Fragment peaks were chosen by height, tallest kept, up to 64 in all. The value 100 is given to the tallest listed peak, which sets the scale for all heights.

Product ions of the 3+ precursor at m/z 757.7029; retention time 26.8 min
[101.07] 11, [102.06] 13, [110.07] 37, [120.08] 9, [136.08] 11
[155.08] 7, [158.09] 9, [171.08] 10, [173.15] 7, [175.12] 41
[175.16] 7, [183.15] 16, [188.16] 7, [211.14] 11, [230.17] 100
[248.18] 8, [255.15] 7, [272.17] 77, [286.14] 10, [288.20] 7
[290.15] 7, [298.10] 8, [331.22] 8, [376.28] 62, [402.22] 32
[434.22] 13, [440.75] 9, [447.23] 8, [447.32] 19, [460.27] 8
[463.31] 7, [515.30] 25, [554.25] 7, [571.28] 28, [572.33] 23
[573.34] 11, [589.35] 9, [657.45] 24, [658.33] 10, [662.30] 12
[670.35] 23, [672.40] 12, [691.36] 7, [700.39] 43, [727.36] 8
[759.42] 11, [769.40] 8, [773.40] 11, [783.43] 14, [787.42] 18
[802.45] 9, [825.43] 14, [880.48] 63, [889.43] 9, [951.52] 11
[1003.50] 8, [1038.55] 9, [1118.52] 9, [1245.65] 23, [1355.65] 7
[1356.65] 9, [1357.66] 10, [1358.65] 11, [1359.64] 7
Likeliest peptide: [TMT6plex]-GDIGQSTDDDSAPLVHC[Carbamidomethyl]VR
Certainty: almost certain
Chemical formula: C90[13C]4H152N27[15N]O35S
Share of listed intensity explained: 53%
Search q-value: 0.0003
From protein: Huntingtin (HTT, P42858)
Location: 668-686
Measured neutral mass: 2270.087 Da
Peaks accounted for: 230.17 tag ion, 880.48 y7, 700.39 b5, 175.12 y1, 110.07 H immonium, 402.22 b2, 571.28 y4, 515.30 b3, 670.35 y5, 787.42 b6, 183.15 int. PL-CO, 783.43 y6, 434.22 y3, 101.07 Q immonium, 211.14 int. PL, 951.52 y8, 759.42 a6, 286.14 y4(2+), 440.75 y7(2+), 1038.55 y9, 158.09 y1-NH3, 1118.52 b9, 769.40 b6-H2O, 298.10 int. HC[Carbamidomethyl], 1003.50 b8, 554.25 y4-NH3

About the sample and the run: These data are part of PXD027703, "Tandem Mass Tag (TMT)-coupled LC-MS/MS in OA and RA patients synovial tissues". Species sampled: Homo sapiens. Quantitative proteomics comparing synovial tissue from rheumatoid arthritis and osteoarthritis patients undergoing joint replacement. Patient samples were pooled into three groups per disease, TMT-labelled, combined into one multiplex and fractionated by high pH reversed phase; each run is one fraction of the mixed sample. Sample conditions: run type: fraction series; material: synovial tissue; mixed groups: rheumatoid arthritis pools and osteoarthritis pools; extract: high pH reversed-phase peptide fraction. Digestion of the proteins employed trypsin. Fragmentation by HCD; spectra measured on Q Exactive.